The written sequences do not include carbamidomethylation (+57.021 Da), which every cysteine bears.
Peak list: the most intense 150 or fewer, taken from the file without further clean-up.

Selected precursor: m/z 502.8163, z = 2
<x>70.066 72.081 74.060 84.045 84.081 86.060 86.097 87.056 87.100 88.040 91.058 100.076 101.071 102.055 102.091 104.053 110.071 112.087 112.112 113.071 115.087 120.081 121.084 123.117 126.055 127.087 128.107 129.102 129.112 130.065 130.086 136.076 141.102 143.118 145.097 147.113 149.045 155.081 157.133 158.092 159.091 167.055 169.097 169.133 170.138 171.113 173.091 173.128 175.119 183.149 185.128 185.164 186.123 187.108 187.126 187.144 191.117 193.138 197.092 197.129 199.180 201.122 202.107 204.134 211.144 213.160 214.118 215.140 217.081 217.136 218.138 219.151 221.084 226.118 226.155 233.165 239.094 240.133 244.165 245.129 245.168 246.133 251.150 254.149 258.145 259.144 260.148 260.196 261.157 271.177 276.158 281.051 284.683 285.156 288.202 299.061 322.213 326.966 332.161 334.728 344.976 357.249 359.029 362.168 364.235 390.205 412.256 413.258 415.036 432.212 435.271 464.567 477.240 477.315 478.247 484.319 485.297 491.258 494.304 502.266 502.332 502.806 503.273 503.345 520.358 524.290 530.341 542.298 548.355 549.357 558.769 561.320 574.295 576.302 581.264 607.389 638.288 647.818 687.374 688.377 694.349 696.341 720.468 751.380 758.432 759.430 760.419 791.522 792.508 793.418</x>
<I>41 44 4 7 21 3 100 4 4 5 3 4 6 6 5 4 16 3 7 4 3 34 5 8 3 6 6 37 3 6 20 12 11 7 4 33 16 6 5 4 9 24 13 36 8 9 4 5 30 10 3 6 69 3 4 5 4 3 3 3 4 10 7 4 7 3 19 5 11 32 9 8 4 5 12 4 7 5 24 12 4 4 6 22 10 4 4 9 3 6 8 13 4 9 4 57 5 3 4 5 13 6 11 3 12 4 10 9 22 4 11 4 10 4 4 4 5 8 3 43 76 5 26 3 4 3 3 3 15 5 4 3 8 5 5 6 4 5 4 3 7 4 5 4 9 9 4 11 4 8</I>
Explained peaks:
147.113 y1+ +K
244.165 y2+ +P
357.249 y3+ +L
494.304 y4+ +H
607.389 y5+ +L
720.468 y6+ +I
214.118 b2+ +NV
285.156 b3+ +A
129.102 y1-H2O+
130.086 y1-NH3+
226.155 y2-H2O+
197.092 b2-NH3+
87.056 a1+
186.123 a2+
364.235 int. ILH
435.271 int. AILH
477.315 int. ILHL
70.066 Imm-P
72.081 Imm-V
84.081 Imm-K-NH3
86.097 Imm-L/I
110.071 Imm-H
87.100 Imm-L/I 13C
187.126 a2+ 13C
245.168 y2+ 13C
Top hit: NVAILHLPK [very strong, 99%]
Formula: C47H81N13O11
Calculated monoisotopic mass: 1003.6179 Da
Bond coverage: 7 of 8
From protein: Granzyme A (Gzma, P11032)
Precursor neutral mass: 1003.618 Da
Order not fixed by the main ion series: N1-V2

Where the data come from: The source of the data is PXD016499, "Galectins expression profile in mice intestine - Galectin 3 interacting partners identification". Source species: Mus musculus. Sample details: strain: C57BL/6; material: jejunum enterocytes. For digestion, trypsin was used. Acquired with HCD fragmentation.